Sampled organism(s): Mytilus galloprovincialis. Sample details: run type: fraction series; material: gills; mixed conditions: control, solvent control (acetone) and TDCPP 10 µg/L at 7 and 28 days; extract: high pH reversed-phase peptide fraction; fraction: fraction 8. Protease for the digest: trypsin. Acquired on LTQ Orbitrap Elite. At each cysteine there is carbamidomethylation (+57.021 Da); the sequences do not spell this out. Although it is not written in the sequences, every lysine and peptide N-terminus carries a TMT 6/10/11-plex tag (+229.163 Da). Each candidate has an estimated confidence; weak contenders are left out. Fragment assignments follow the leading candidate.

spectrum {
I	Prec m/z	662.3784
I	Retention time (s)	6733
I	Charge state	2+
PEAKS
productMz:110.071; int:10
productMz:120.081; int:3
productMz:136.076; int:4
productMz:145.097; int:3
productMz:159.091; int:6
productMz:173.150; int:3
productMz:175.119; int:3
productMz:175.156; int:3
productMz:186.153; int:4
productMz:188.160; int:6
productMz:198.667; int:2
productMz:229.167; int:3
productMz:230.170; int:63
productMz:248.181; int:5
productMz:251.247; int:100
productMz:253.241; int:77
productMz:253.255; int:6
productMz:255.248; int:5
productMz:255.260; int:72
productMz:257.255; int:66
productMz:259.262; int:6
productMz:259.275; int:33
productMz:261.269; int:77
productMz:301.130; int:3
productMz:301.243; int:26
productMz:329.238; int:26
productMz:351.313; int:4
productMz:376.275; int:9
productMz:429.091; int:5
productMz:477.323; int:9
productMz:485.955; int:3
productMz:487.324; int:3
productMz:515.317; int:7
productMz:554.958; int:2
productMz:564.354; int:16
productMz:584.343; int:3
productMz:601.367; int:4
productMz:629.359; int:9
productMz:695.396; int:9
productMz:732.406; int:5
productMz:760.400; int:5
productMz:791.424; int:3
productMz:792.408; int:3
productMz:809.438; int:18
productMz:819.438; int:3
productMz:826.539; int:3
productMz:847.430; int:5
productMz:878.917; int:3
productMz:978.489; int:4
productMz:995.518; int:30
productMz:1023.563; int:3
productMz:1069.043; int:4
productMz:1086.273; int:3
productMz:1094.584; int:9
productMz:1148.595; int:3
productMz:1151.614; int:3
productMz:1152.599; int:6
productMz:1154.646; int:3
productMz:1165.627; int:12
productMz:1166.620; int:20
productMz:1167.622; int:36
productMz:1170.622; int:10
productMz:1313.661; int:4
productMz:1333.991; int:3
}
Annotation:
m/z 376.275: y(1)+
m/z 477.323: y(2)+
m/z 564.354: y(3)+
m/z 695.396: y(4)+
m/z 809.438: y(5)+
m/z 995.518: y(6)+
m/z 329.238: b(1)+
m/z 515.317: b(2)+
m/z 629.359: b(3)+
m/z 760.400: b(4)+
m/z 847.430: b(5)+
m/z 791.424: y(5)-H2O+
m/z 792.408: y(5)-NH3+
m/z 978.489: y(6)-NH3+
m/z 301.243: a(1)+
m/z 487.324: a(2)+
m/z 601.367: a(3)+
m/z 732.406: a(4)+
m/z 819.438: a(5)+
m/z 159.091: imm W
m/z 230.170: intact tag
Candidate sequences:
* VWNMSTK | 99%
PTMs: only the fixed ones | Error: +0.0 ppm | Backbone bonds with an ion: 6 of 6 | Measured neutral mass: 1322.742 Da | Order not shown by the fragments: none